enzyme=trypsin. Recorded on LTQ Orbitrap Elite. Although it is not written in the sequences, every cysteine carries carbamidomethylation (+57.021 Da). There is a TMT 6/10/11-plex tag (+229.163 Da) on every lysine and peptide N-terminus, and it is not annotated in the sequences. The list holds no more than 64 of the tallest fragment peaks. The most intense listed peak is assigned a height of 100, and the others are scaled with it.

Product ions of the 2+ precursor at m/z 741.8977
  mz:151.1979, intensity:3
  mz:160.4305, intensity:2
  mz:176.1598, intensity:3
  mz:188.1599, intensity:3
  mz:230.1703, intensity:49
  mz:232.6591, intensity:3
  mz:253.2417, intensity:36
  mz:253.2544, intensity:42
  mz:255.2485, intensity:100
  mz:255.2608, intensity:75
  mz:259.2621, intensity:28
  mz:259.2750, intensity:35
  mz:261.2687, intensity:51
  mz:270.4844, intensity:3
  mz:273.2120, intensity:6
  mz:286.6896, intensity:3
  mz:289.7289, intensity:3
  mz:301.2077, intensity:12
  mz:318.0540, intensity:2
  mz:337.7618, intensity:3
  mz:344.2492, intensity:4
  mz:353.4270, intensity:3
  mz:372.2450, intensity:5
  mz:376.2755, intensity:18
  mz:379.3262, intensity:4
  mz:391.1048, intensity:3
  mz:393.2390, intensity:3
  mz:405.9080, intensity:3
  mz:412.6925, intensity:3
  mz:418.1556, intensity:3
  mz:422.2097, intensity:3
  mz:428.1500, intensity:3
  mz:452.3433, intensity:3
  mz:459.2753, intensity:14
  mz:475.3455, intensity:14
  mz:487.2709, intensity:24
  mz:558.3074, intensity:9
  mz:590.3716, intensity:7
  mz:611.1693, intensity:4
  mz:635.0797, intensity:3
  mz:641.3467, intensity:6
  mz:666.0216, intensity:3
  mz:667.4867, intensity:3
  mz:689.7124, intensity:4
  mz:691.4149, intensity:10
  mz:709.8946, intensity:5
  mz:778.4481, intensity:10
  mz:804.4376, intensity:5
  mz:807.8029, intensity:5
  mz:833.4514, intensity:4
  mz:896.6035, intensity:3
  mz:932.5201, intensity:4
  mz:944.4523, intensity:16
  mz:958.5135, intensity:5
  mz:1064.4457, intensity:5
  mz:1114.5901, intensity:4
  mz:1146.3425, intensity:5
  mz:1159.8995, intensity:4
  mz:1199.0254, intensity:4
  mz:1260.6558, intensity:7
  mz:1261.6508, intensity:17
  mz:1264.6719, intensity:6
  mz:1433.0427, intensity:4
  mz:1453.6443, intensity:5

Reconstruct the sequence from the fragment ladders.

Since the precursor at m/z 741.8977 has charge 2+, its neutral mass is 1481.781 Da.

y series from the C-terminal end, starting value H2O + H+ (19.018):
y1 376.2755: +357.2577 = K(+229.16)
y2 475.3455: +99.0700 = V
y3 590.3716: +115.0261 = D
y4 691.4149: +101.0433 = T
y5 778.4481: +87.0332 = S
Last y ion to whole peptide (MH+): 704.34 = a gap of unknown composition

With a proton (1.007) as the starting point, the b ladder from the N-terminus reads:
b1 301.2077: +300.2004 = A with the terminal +229.16
b2 372.2450: +71.0373 = A
b3 487.2709: +115.0259 = D
b4 558.3074: +71.0365 = A

Joining the ladders at b 558.3074 and y 778.4481: 147.04 = M(+15.99)

For the matched peptide, AADAM(+15.99)STDVK, the calculated mass is 1481.780 Da.

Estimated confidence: 0.99
Peak assignments: [(230.1703, "tag ion"), (273.2120, "a1"), (301.2077, "b1"), (344.2492, "a2"), (372.2450, "b2"), (376.2755, "y1"), (459.2753, "a3"), (475.3455, "y2"), (487.2709, "b3"), (558.3074, "b4"), (590.3716, "y3"), (641.3467, "b5-CH4SO"), (691.4149, "y4"), (709.8946, "p-CH4SO(2+)"), (778.4481, "y5"), (932.5201, "y7-CH4SO"), (944.4523, "b8-CH4SO")]